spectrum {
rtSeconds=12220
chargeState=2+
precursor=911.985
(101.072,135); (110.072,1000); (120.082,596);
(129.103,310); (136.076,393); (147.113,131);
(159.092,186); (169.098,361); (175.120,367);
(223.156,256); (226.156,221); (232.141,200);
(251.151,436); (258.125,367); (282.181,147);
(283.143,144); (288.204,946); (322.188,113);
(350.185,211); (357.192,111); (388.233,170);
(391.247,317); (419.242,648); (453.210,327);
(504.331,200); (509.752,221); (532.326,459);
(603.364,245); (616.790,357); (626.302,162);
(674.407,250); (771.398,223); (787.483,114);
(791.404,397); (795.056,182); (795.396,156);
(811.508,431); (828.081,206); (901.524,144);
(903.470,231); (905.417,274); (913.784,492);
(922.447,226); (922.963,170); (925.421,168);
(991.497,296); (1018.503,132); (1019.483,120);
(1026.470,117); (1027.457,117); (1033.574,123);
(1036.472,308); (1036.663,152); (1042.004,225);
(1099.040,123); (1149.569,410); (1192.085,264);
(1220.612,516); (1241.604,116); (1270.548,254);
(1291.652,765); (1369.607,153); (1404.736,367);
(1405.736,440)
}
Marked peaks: 175.120 is y1, 288.204 is y2, 791.404 is y7, 922.447 is y8, 1149.569 is y10, 1220.612 is y11, 1291.652 is y12, 1404.736 is y13, 771.398 is y14++, 169.098 is b2, 282.181 is b3, 419.242 is b4, 532.326 is b5, 603.364 is b6, 674.407 is b7, 787.483 is b8, 901.524 is b9, 905.417 is y8-NH3, 453.210 is y8-NH3++, 391.247 is a4, 504.331 is a5, 903.470 is prec-NH3++, 223.156 is internal LH-CO, 251.151 is internal LH, 322.188 is internal ALH, 110.072 is H immonium, 120.082 is F immonium, 1405.736 is y13 M+1
Ranked matches:
1) PALHLAALNMPFSGDIR (confidence 99%)
Modifications: none
Explained intensity: 59%
Cleavages seen: 11 of 16
Measured neutral mass: 1821.955 Da
Order not shown by the fragments: P1-A2, P11-D15

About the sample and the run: Taxonomy: Homo sapiens. The sample: material: cells; extract: HLA class I bound peptides (immunoprecipitation); fraction: SCX fraction 3. Tandem mass spectra were obtained by HCD.